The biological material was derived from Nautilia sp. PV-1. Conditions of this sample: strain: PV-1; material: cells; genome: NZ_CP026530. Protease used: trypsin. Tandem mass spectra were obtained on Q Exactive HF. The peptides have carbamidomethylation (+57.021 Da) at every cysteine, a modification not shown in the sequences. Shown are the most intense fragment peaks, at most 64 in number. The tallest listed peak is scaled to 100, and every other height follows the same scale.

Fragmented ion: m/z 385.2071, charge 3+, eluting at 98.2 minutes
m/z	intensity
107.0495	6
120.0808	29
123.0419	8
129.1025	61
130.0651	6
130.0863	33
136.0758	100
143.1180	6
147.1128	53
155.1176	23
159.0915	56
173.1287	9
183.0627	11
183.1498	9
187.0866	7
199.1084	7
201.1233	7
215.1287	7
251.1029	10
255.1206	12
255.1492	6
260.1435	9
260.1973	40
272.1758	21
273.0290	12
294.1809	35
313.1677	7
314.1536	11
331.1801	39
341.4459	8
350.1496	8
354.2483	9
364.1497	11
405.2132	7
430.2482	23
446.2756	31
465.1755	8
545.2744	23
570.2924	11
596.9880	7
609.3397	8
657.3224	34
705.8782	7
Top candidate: KMAVDYWLK - very high, 99%
PTMs: none
Calculated monoisotopic mass: 1152.6002 Da
Protein match: peptidylprolyl isomerase (NAMH_0627, B9L8T5)
Protein positions: 111-119
Residues the ladder does not order: K1-M2
Fragment assignments:
mz,ion
129.1025,y1-H2O
130.0863,y1-NH3
136.0758,imm. Y
147.1128,y1
159.0915,imm. W
215.1287,y3-NH3(2+)
260.1435,b2
260.1973,y2
313.1677,b3-H2O
314.1536,b3-NH3
331.1801,b3
350.1496,internal YW
430.2482,b4
446.2756,y3
465.1755,internal DYW
545.2744,b5
609.3397,y4